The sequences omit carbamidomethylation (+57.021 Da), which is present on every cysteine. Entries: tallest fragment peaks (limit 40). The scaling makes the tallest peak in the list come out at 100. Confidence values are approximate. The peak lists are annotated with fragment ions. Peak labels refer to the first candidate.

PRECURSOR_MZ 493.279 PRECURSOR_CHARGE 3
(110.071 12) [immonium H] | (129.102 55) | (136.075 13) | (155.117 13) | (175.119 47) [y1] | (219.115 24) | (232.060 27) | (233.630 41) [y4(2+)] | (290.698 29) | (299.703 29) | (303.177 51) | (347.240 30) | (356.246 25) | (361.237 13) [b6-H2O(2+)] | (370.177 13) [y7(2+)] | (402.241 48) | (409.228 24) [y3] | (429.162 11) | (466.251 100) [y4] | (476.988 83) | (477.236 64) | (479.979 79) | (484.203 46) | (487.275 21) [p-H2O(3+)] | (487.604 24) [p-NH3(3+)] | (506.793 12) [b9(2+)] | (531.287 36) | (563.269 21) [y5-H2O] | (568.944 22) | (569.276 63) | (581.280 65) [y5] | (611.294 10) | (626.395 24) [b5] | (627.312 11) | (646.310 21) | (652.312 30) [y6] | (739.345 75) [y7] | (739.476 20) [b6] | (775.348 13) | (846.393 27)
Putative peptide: EKRVLLSADGPHR
Match confidence: very strong
PTMs: none; Formula: C63H108N22O19; Protein: Ethanolamine-phosphate phospho-lyase (ETNPPL, Q8TBG4); Protein positions: 394-406; Neutral mass: 1476.815 Da; Order not shown by the fragments: E1-L5, P11-H12

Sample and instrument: The sample derives from Homo sapiens. The proteins were cleaved with trypsin. Which fragmentation method? HCD.